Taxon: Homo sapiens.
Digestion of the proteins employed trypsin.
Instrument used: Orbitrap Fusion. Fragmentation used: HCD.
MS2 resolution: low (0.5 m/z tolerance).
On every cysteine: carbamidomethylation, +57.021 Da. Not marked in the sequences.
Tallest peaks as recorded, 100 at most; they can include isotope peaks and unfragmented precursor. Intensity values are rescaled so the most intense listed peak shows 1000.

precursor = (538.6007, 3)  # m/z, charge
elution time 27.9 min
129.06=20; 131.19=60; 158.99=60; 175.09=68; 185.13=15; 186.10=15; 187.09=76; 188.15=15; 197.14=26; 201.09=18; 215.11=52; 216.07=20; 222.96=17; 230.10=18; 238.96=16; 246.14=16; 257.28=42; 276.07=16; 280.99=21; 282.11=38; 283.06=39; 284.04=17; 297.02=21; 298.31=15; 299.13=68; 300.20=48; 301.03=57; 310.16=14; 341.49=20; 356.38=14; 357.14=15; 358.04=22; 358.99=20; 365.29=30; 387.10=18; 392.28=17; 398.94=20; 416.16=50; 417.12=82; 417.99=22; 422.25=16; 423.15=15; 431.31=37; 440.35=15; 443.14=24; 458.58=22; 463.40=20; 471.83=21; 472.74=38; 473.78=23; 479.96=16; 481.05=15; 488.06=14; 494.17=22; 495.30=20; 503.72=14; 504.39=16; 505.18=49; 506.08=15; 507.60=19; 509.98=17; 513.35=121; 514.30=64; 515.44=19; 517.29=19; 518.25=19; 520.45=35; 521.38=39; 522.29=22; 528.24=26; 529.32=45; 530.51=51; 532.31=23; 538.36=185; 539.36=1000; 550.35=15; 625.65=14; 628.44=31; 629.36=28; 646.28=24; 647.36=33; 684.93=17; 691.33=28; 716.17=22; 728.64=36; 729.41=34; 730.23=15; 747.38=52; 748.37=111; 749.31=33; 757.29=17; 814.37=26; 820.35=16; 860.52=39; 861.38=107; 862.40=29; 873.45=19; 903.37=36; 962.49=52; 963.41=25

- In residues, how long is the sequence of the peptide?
  14 residues long.

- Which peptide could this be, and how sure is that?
  EINSLNLTESHNSR
Certainty: 0.99

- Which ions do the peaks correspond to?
  175.09 = y1; 215.11 = a2; 257.28 = y4^2; 357.14 = b3; 416.16 = y7^2; 513.35 = y4; 529.32 = y9^2

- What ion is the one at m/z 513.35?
  The ion at m/z 513.35 is y4, corresponding to the last 4 residues (HNSR), charge 1+.

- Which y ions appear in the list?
  y1, y4, y7 and y9.